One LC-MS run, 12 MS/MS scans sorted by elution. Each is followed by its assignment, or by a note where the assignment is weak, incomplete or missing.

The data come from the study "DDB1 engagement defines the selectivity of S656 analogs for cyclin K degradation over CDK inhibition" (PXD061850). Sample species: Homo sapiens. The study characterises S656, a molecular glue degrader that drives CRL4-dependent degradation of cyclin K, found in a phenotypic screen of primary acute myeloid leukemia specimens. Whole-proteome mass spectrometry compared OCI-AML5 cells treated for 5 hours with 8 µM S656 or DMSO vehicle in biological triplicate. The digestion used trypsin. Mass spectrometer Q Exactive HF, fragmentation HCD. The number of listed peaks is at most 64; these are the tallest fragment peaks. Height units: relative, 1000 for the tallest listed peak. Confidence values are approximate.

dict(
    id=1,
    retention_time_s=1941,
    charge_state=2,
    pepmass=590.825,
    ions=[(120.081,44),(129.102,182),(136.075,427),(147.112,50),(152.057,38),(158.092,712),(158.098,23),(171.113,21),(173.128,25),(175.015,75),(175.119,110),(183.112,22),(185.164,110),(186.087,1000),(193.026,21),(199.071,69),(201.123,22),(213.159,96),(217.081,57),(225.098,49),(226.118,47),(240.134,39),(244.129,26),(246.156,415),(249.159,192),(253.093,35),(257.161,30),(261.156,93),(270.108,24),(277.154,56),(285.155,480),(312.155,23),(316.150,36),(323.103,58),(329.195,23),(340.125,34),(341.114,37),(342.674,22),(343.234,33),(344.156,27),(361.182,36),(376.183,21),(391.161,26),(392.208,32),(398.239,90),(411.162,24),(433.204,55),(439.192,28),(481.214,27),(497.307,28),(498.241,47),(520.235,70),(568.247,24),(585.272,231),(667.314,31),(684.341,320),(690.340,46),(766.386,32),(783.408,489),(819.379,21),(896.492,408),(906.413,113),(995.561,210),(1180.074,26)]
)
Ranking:
1. (cam)-GAVIVVSHDAR: 70%
Precursor neutral mass: 1179.635 Da
Fragment matches:
a2 158.092
internal AV 171.113
y1 175.119
internal VI-CO 185.164
b2 186.087
internal VI 213.159
internal SH 225.098
y2 246.156
internal HD 253.093
a3 257.161
b3 285.155
internal SHD 340.125
y6^2 342.674
y3-NH3 344.156
y3 361.182
y7^2 392.208
b4 398.239
internal SHDA 411.162
internal VSHD 439.192
y4-NH3 481.214
b5 497.307
y4 498.241
y5-NH3 568.247
y5 585.272
y6-NH3 667.314
y6 684.341
y7-NH3 766.386
y7 783.408
y8 896.492
y9 995.561

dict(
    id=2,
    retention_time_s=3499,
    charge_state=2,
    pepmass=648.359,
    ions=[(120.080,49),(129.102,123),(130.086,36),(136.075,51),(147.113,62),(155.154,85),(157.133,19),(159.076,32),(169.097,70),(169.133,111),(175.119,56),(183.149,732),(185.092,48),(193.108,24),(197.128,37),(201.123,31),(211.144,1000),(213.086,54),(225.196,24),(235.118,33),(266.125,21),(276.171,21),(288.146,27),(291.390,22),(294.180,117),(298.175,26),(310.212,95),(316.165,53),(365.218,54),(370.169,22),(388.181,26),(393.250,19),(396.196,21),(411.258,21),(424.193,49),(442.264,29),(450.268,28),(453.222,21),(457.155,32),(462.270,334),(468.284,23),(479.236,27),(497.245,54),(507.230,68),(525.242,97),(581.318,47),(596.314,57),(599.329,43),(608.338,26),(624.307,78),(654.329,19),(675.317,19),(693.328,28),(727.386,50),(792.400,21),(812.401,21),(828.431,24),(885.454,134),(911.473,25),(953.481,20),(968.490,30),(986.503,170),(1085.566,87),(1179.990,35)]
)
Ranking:
1. (+26)-IAVTGTGAHPAFK: 90%
Precursor neutral mass: 1294.703 Da
Fragment matches:
imm F 120.080
y1-H2O 129.102
y1-NH3 130.086
y1 147.113
internal TG 159.076
internal PA 169.097
a2 183.149
internal VT 201.123
b2 211.144
internal HP 235.118
internal GAH 266.125
y2-H2O 276.171
y2 294.180
b3 310.212
internal PAF 316.165
y3 365.218
b4-H2O 393.250
b4 411.258
b5-H2O 450.268
internal HPAF 453.222
y4 462.270
b5 468.284
y5 599.329
b7-H2O 608.338
y7 727.386
y8 828.431
y9 885.454
y10-H2O 968.490
y10 986.503
y11 1085.566

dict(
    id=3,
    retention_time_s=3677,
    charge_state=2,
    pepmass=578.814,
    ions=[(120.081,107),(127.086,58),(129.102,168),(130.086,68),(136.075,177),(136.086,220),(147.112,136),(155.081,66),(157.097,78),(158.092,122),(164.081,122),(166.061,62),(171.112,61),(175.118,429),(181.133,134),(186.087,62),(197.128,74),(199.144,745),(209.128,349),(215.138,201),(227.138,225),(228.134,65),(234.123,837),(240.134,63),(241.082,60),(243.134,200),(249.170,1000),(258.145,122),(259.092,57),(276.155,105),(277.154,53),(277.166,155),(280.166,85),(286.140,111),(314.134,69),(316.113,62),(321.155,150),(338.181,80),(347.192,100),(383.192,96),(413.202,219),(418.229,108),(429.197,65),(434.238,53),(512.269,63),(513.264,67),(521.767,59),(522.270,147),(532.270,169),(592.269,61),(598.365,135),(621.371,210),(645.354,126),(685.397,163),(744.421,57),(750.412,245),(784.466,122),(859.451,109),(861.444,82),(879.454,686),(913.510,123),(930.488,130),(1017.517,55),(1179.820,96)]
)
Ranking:
1. (+26)-VTADVINAAEK: 85%
Precursor neutral mass: 1155.613 Da
Fragment matches:
y1-H2O 129.102
y1-NH3 130.086
y1 147.112
a2 199.144
b2-H2O 209.128
b2 227.138
y2-H2O 258.145
y2 276.155
b3-H2O 280.166
internal ADV 286.140
y3 347.192
b4 413.202
y4 418.229
b5 512.269
y5 532.270
y6 645.354
y7 744.421
y8 859.451
y9 930.488

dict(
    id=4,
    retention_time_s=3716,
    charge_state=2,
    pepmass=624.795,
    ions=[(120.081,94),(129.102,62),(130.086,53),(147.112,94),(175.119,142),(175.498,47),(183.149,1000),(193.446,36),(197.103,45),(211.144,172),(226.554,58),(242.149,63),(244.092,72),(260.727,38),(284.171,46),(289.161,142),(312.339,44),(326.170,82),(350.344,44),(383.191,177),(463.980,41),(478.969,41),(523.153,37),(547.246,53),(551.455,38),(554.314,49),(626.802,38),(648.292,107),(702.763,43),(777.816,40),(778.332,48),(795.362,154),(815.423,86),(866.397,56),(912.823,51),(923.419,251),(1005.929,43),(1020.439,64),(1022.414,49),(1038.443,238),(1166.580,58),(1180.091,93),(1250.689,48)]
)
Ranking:
1. (+26)-ALDGAFTEENR: 80%
Precursor neutral mass: 1247.575 Da
Fragment matches:
imm F 120.081
y1 175.119
a2 183.149
b2 211.144
internal EN 244.092
y2 289.161
b3 326.170
b4 383.191
y4 547.246
y5 648.292
y6-NH3 778.332
y6 795.362
y7 866.397
y8 923.419
y9-H2O 1020.439
y9 1038.443

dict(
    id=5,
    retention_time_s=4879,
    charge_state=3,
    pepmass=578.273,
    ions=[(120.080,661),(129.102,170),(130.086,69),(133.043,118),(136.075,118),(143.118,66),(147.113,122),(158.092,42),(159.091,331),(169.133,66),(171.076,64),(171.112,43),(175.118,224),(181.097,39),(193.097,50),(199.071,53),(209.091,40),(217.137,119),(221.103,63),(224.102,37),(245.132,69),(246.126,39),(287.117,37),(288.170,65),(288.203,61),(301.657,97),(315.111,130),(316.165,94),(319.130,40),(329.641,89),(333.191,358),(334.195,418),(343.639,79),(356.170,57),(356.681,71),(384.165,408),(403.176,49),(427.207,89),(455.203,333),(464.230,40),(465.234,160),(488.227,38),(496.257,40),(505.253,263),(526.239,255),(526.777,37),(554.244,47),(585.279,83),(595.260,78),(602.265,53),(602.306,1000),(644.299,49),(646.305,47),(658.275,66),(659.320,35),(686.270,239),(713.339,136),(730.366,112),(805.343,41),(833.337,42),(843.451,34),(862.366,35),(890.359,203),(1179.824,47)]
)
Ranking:
1. (+26)-YGHAAC(cam)FGLQPGC(cam)LR: 85%
Precursor neutral mass: 1731.797 Da
Fragment matches:
imm F 120.080
imm C(cam) 133.043
imm Y 136.075
internal GL-CO 143.118
y1-NH3 158.092
internal GL 171.112
y1 175.118
y2 288.203
y5^2 301.657
internal PGC(cam) 315.111
b6^2 343.639
a3 356.170
b3 384.165
a4 427.207
b4 455.203
y4-NH3 488.227
y4 505.253
b5 526.239
y5-NH3 585.279
y5 602.306
a6 658.275
b6 686.270
y6-NH3 713.339
y6 730.366
a7 805.343
b7 833.337
y7 843.451
a8 862.366
b8 890.359

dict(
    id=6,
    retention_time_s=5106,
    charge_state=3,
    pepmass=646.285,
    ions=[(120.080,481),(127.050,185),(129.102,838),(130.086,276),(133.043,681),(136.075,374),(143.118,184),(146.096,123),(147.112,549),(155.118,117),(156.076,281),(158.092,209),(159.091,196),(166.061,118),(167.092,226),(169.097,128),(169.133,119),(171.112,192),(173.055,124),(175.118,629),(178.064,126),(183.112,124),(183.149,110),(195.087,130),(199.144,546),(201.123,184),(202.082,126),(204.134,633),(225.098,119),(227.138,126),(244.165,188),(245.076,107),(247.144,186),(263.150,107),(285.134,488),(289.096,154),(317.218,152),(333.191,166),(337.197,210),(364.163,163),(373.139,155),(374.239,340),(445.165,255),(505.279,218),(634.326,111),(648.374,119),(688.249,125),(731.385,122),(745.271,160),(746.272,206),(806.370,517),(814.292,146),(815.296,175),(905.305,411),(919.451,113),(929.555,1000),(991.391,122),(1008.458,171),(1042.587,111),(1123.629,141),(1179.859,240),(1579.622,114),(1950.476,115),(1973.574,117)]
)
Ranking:
1. FHC(cam)QN(deam)GC(cam)ILGDEMGLGK: 98%
Precursor neutral mass: 1935.833 Da
Fragment matches:
imm F 120.080
y1-H2O 129.102
y1-NH3 130.086
imm C(cam) 133.043
y1 147.112
y2 204.134
b2 285.134
y3 317.218
b6^2 373.139
y4 374.239
b3 445.165
y5 505.279
y6 634.326
b5 688.249
b6 745.271
y8 806.370
b7 905.305
y9 919.451

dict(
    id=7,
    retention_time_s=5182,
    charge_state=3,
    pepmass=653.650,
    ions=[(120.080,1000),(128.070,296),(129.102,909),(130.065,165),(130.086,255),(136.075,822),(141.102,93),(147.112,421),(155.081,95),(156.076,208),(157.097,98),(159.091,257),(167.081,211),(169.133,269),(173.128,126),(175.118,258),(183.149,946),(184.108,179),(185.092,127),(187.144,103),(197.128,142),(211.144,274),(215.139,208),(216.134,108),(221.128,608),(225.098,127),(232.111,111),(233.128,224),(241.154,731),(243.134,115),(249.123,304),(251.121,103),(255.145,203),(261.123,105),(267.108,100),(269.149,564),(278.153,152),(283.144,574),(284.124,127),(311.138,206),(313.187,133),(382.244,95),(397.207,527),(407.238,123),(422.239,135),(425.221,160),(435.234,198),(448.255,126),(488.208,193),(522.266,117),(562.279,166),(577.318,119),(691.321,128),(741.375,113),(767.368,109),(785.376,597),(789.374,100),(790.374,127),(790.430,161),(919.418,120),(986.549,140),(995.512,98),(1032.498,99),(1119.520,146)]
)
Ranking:
1. (+26)-LEQMPSKEDAIEHFMK: 85%
Precursor neutral mass: 1957.928 Da
Fragment matches:
imm F 120.080
y1-H2O 129.102
y1-NH3 130.086
y1 147.112
a2 241.154
y2-NH3 261.123
b2 269.149
y2 278.153
internal PSK 313.187
b3 397.207
y3 425.221
y4 562.279
y5 691.321
y9 1119.520

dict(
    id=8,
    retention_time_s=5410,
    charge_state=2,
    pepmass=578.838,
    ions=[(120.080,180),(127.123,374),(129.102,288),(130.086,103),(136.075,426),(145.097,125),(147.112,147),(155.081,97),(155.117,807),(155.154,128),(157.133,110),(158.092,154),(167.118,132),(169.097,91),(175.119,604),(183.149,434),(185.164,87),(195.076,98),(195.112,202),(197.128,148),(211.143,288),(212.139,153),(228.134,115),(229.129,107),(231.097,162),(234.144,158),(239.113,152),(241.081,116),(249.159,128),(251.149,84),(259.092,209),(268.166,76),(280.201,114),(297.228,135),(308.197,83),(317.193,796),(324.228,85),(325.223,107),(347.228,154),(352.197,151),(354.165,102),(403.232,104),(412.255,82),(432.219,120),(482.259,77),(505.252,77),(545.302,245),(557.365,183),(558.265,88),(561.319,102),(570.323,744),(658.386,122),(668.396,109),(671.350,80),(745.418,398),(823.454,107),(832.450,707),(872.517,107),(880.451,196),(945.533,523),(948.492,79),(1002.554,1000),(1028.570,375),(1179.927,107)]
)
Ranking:
1. (+26)-KGLSSILDAAR: 90%
Precursor neutral mass: 1155.661 Da
Fragment matches:
a1 127.123
b1 155.117
y1-NH3 158.092
y1 175.119
b2-NH3 195.112
b2 212.139
y2-NH3 229.129
a3 297.228
b3-NH3 308.197
y3 317.193
b3 325.223
b4 412.255
y4 432.219
b5-NH3 482.259
y5 545.302
parent-NH3^2 570.323
y6 658.386
y7 745.418
b8-NH3 823.454
y8 832.450
y9 945.533
y10 1002.554

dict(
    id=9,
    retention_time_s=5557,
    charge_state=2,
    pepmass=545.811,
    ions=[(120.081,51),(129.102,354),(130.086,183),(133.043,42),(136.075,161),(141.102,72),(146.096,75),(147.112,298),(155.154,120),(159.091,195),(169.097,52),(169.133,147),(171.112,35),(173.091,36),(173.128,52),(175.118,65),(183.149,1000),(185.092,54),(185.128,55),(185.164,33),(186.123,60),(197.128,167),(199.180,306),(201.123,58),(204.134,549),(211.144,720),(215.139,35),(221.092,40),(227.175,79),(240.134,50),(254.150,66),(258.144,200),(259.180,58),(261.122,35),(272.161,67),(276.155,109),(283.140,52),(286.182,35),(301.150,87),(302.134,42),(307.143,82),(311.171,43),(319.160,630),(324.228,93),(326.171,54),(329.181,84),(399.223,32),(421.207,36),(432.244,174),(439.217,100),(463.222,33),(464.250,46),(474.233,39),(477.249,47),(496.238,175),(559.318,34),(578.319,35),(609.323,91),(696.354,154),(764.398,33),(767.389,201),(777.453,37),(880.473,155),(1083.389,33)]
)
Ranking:
1. (+26)-LALASLGYEK: 85%
Precursor neutral mass: 1089.607 Da
Fragment matches:
y1-H2O 129.102
y1-NH3 130.086
imm Y 136.075
y1 147.112
internal LG 171.112
internal SL-CO 173.128
a2 183.149
internal AL 185.128
internal SL 201.123
b2 211.144
internal GY 221.092
internal LAS-H2O 254.150
y2-H2O 258.144
internal LAS 272.161
y2 276.155
b3 324.228
internal ASLG 329.181
y3-H2O 421.207
y3 439.217
y4 496.238
y5 609.323
y6 696.354
y7 767.389
y8 880.473

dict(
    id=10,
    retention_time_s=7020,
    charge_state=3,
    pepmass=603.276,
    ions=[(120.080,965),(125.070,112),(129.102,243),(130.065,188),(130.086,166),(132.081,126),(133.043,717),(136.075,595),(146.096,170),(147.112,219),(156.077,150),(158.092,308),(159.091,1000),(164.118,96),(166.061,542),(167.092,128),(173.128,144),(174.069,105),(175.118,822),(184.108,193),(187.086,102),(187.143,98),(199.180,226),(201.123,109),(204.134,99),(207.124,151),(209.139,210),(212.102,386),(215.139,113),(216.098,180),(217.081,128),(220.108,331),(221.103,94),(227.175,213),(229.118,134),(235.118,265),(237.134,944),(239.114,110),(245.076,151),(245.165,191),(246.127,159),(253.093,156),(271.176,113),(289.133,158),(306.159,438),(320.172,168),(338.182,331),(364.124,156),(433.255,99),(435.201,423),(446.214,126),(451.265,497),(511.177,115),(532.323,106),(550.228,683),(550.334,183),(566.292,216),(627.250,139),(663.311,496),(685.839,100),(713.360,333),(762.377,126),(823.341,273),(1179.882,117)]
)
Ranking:
1. (+26)-ANPHNYDAWFDYLR: 40%
Precursor neutral mass: 1806.806 Da
Fragment matches:
imm F 120.080
imm Y 136.075
y1-NH3 158.092
imm W 159.091
y1 175.118
a2 184.108
b2 212.102
y2-NH3 271.176
y3-H2O 433.255
b4 446.214
y3 451.265
y4 566.292
internal PHNYD 627.250
y5 713.360

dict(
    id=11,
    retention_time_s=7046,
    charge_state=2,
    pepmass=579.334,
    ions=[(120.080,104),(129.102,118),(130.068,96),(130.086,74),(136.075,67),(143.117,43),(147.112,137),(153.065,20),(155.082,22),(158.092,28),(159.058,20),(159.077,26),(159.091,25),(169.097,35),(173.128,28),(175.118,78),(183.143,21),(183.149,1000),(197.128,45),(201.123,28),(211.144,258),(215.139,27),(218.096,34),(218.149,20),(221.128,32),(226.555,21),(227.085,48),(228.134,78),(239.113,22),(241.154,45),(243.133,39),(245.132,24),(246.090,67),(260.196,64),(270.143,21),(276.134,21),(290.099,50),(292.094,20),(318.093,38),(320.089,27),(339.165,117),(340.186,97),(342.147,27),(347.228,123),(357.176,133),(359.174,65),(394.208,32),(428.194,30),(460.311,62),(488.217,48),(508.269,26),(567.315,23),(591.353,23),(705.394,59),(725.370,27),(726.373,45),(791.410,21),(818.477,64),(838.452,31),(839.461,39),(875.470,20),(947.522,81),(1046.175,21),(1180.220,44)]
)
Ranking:
1. (+26)-ALELNMLSLK: 85%
Precursor neutral mass: 1156.653 Da
Fragment matches:
y1-H2O 129.102
y1-NH3 130.086
y1 147.112
internal LS-CO 173.128
a2 183.149
internal LS 201.123
b2 211.144
internal LE-CO 215.139
internal NM-CO 218.096
internal LN 228.134
internal LE 243.133
internal ML 245.132
internal NM 246.090
y2 260.196
internal ELN-H2O 339.165
b3 340.186
y3 347.228
internal ELN 357.176
internal LNM 359.174
y4 460.311
internal ELNM 488.217
b5 567.315
y5 591.353
y6 705.394
y7 818.477
y8 947.522

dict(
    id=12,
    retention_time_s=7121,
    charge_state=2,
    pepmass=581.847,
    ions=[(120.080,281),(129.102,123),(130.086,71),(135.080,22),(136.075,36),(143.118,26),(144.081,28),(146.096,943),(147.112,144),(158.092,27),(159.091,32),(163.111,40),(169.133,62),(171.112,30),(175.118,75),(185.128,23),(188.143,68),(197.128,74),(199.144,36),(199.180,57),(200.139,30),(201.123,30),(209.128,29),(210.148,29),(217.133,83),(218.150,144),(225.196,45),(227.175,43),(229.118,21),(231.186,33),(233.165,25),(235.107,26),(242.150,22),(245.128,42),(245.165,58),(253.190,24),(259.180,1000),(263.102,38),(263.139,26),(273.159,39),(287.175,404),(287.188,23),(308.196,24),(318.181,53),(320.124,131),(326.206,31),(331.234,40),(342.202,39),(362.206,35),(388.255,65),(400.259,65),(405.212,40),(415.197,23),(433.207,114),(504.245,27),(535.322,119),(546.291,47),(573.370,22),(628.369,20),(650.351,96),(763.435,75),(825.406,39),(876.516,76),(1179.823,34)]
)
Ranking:
1. (+26)-LFLIDFGLAK: 85%
Precursor neutral mass: 1161.679 Da
Fragment matches:
imm F 120.080
y1-H2O 129.102
y1-NH3 130.086
internal GL-CO 143.118
y1 147.112
internal GL 171.112
internal LA 185.128
internal LI-CO 199.180
y2-H2O 200.139
y2-NH3 201.123
y2 218.150
internal LI 227.175
internal ID 229.118
internal DF-CO 235.107
internal GLA 242.150
a2 259.180
internal DF 263.102
b2 287.175
internal FGL 318.181
internal DFG 320.124
y3 331.234
internal LID 342.202
y4 388.255
b3 400.259
internal IDFG 433.207
y5 535.322
b5 628.369
y6 650.351
y7 763.435
y8 876.516